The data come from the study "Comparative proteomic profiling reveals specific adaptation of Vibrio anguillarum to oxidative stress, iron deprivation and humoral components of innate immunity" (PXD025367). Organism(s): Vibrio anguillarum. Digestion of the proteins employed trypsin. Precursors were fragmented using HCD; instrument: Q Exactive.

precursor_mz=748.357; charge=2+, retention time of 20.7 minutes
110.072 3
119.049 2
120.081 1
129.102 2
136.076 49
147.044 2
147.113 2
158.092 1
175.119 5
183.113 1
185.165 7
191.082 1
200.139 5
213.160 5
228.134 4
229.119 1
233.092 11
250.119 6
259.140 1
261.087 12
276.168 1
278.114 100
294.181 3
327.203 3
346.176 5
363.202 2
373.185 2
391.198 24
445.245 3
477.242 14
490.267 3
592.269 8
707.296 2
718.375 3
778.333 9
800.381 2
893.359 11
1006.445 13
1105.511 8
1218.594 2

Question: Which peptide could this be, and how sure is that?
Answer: YNIVIDADDSNTR
Chance of being right: 99%

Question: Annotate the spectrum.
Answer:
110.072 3 ?
119.049 2 ?
120.081 1 ?
129.102 2 ?
136.076 49 immonium Y
147.044 2 ?
147.113 2 ?
158.092 1 y1-NH3
175.119 5 y1
183.113 1 ?
185.165 7 int. IV-CO
191.082 1 ?
200.139 5 int. NI-CO
213.160 5 int. IV
228.134 4 int. NI
229.119 1 int. ID
233.092 11 ?
250.119 6 a2
259.140 1 y2-NH3
261.087 12 b2-NH3
276.168 1 y2
278.114 100 b2
294.181 3 ?
327.203 3 int. NIV
346.176 5 ?
363.202 2 a3
373.185 2 b3-H2O
391.198 24 b3
445.245 3 ?
477.242 14 y4
490.267 3 b4
592.269 8 y5
707.296 2 y6
718.375 3 b6
778.333 9 y7
800.381 2 ?
893.359 11 y8
1006.445 13 y9
1105.511 8 y10
1218.594 2 y11